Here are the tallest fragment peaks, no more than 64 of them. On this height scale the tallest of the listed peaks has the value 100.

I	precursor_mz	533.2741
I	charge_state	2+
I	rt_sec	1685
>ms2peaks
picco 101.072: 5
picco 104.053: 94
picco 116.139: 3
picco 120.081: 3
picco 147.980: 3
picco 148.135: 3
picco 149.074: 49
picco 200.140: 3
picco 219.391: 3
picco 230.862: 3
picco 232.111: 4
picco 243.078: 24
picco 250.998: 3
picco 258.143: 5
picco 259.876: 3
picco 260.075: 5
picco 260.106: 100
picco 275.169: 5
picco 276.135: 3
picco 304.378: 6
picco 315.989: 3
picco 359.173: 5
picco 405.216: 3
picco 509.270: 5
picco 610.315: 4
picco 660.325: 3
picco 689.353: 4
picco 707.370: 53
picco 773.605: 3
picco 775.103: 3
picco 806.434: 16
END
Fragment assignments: y_2 = 275.17; y_4 = 509.27; y_5 = 610.32; y_6 = 707.37; y_7 = 806.43; b_2 = 260.11; b_3 = 359.17; y_2-NH3 = 258.14; y_3-NH3 = 405.22; y_6-H2O = 689.35; b_2-NH3 = 243.08; a_2 = 232.11; FQ internal = 276.14; immonium Q = 101.07; immonium M = 104.05; immonium F = 120.08
Sequences that fit:
1. MQVPTSFQK (0.99)
Mods: none
Molecular formula: C47H76N12O14S
Calculated monoisotopic mass: 1064.5325 Da
Precursor error: +1.1 ppm
Bonds covered: 5 of 8
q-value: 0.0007

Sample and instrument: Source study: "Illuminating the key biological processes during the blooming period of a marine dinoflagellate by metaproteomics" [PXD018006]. Species: Prorocentrum donghaiense. Enzymatic digestion was performed using trypsin. Mass spectrometer: Q Exactive HF. Fragmentation method: HCD.